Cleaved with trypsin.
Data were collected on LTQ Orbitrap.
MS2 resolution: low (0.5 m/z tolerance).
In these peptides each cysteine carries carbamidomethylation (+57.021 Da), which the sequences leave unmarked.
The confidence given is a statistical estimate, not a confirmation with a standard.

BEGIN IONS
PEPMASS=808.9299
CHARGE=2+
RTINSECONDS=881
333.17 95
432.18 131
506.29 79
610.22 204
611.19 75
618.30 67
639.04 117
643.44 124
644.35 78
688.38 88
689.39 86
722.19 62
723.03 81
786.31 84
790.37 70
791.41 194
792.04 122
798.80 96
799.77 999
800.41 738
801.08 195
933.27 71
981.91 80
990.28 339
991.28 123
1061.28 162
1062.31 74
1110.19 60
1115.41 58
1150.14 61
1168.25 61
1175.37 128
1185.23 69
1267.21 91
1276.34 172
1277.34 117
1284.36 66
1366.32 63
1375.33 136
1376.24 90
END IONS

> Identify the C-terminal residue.
Lysine, i.e. K.

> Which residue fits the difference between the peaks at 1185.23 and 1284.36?
Spacing 99.13 -> valine (V), residue mass 99.07.

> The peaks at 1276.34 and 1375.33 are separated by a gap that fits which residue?
Gap of 98.99 observed, consistent with residue mass 99.07 for valine (V).

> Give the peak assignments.
y3 +VSK 333.17 | y4 +V 432.18 | y6 +SV 618.30 | y9 +DEA 933.27 | y10 +G 990.28 | y11 +A 1061.28 | y12 +N 1175.37 | y13 +T 1276.34 | y13++ 639.04 | y14 +V 1375.33 | y14++ 688.38 | b12 1185.23 | b13 +V 1284.36 | b6-NH3 610.22 | b12-NH3 1168.25 | b14-NH3 1366.32 | parent-H2O++ 799.77 | b6-NH3 isotope 611.19 | y10 isotope 991.28 | y11 isotope 1062.31 | y13 isotope 1277.34 | y14 isotope 1376.24

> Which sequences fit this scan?
QIVTNAGDEASVVVSK
Certainty: confident, 99%
Alternatives: none close

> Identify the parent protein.
Chaperonin GroEL (groL, A0A1C0XIF8, Ralstonia pickettii), residues 453 to 468; number of other genes with the same peptide: 2.

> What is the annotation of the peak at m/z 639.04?
m/z 639.04: y13++, the last 13 residues (TNAGDEASVVVSK), charge 2+.

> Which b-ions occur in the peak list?
b12 and b13.